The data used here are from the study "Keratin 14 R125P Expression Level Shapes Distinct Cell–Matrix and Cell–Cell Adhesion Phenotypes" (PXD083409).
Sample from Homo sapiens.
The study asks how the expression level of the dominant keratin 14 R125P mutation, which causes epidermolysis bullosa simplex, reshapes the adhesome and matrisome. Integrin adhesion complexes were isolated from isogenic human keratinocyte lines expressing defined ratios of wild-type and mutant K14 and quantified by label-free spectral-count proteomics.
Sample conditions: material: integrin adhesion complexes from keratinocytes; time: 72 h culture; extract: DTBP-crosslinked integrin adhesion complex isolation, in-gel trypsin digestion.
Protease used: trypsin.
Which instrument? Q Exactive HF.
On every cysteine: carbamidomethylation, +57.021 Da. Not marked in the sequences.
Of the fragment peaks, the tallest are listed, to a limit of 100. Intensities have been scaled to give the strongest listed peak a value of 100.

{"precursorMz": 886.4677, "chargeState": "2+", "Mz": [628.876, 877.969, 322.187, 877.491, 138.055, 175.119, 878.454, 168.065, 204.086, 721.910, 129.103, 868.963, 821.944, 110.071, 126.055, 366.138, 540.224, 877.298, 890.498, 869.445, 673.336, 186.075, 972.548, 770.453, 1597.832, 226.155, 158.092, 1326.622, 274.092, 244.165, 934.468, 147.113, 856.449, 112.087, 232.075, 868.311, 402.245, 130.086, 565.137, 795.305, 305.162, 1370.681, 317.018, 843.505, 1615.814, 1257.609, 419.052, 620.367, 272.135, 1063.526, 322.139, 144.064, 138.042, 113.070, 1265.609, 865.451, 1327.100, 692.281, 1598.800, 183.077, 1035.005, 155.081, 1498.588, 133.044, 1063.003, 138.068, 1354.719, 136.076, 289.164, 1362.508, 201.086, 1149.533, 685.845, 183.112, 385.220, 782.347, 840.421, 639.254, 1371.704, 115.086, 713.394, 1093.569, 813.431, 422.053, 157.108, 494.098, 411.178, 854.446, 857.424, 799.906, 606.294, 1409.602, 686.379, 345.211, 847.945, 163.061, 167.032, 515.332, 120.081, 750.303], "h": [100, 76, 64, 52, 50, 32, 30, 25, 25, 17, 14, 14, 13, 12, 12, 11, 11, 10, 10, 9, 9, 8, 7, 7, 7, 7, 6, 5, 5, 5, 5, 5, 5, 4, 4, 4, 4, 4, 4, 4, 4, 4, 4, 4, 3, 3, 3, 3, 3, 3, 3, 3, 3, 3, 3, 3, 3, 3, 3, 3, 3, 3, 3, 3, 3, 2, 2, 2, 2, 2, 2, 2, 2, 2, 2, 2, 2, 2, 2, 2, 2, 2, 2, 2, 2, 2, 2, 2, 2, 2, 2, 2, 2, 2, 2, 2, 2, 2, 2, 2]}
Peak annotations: 175.119 y1 +R, 289.164 y2 +N, 402.245 y3 +L, 515.332 y4 +L, 843.505 y7 +SQL, 972.548 y8 +E, 628.876 y10^2+ +KR, 686.379 y11^2+ +D, 721.910 y12^2+ +A, 821.944 y14^2+ +AE, 201.086 b2 +EA, 1257.609 b11, 1370.681 b12 +L, 685.845 b12^2+, 1597.832 b14 +LN, 157.108 y1-H2O, 158.092 y1-NH3, 272.135 y2-NH3, 385.220 y3-NH3, 620.367 y10-NH3^2+, 1354.719 y11-NH3, 713.394 y12-NH3^2+, 813.431 y14-NH3^2+, 183.077 b2-H2O, 877.969 p-NH3^2+, 112.087 imm. R-NH3
Hits: {"EAEADKRESQLLLNR": "99%"}
Theoretical neutral mass: 1770.9224 Da
Backbone bonds with an ion: 11 of 14
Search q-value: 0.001
Species: Homo sapiens
Measured neutral mass: 1770.921 Da
Residues whose order the peaks leave open: K6-R7, S9-L11